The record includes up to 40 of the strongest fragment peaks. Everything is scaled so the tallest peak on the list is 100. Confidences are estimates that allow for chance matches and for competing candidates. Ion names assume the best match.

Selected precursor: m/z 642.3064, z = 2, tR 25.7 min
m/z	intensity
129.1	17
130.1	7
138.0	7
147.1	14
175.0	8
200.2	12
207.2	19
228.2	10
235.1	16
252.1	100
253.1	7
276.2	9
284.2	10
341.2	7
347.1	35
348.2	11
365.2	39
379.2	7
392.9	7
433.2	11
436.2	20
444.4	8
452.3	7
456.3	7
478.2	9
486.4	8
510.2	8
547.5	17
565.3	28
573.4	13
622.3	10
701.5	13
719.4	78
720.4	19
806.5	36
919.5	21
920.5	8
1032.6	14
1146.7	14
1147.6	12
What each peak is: y1 at 147.1 | y2 at 276.2 | y3 at 379.2 | y4 at 436.2 | y6 at 622.3 | y8 at 806.5 | y9 at 919.5 | y10 at 1032.6 | y11 at 1146.7 | b2 at 252.1 | b3 at 365.2 | y1-H2O at 129.1 | b2-NH3 at 235.1 | b3-H2O at 347.1 | b5-H2O at 547.5 | b7-H2O at 701.5 | b9-H2O++ at 444.4 | y5 or b5 at 565.3 | y7 or b7 at 719.4 | y9 isotope at 920.5 | y11 isotope at 1147.6
Likeliest peptide: HNILSPGEGCEK
Conf.: almost certain
Elemental formula: C53H86N16O19S
Explained intensity: 73%
Source protein: Uncharacterized protein (FOXG_05607, A0A0J9UVX4)
Observed mass: 1282.598 Da
Residues the ladder does not order: S5-P6, G7-E8

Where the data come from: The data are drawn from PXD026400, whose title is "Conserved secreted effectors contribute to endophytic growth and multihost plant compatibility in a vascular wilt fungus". Organism of origin: Fusarium oxysporum f. sp. lycopersici 4287. The sample: strain: 4287; extract: secreted proteins, 3 kDa cutoff concentrate, in-gel trypsin digest. Proteolysis: trypsin. The instrument was LTQ Orbitrap Elite. MS2 resolution: low (0.5 m/z tolerance).